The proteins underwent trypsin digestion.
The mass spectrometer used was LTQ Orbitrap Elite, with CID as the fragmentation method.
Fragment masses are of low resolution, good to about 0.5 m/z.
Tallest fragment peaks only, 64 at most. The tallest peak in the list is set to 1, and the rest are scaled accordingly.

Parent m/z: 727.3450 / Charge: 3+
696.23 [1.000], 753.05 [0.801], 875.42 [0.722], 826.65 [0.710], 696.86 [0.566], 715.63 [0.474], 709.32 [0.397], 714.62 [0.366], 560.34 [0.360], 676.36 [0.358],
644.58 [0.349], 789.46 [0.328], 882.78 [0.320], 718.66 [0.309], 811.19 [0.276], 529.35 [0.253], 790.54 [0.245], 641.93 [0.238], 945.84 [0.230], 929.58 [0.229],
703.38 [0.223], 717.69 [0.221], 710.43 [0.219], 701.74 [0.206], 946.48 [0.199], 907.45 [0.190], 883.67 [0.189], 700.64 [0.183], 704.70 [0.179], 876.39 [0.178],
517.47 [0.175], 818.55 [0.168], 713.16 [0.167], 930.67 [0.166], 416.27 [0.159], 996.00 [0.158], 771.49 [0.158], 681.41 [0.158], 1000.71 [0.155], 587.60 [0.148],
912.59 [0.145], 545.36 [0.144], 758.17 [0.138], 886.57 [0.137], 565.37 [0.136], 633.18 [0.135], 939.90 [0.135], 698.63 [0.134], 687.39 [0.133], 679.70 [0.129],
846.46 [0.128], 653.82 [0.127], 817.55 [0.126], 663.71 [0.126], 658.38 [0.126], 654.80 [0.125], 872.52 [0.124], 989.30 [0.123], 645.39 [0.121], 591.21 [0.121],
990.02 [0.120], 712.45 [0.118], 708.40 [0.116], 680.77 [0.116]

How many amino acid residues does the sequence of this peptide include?
Peptide length = 22 residues.

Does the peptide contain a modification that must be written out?
Yes. Reportable: oxidation on M6 and methylation on E16.

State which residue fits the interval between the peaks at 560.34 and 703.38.
Spacing 143.04 -> glutamate (E) with methylation, residue mass 143.06.

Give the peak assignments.
b4 (416.27) | y11²⁺ (517.47) | b5 (529.35) | y6 (560.34) | b13-H2O²⁺ (644.58) | b6-H2O (658.38) | b6 (676.36) | y15²⁺ (696.23) | y7 (703.38) | y16²⁺ (753.05) | b7-H2O (771.49) | b7 (789.46) | b16²⁺ (811.19) | y17²⁺ (826.65) | y9 (875.42) | y9+i (876.39) | y18²⁺ (882.78) | b8 (886.57) | y10 (946.48)

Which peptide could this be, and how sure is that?
* SSQIIM(ox)LPGGFSAGDE(me)PDGSGK [highly likely]

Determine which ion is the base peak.
At m/z 696.23: y15²⁺, corresponding to the last 15 residues (PGGFSAGDEPDGSGK), charge 2+.

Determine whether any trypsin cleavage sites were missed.
Count: 0.

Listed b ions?
b4, b5, b6, b7, b8 and b16.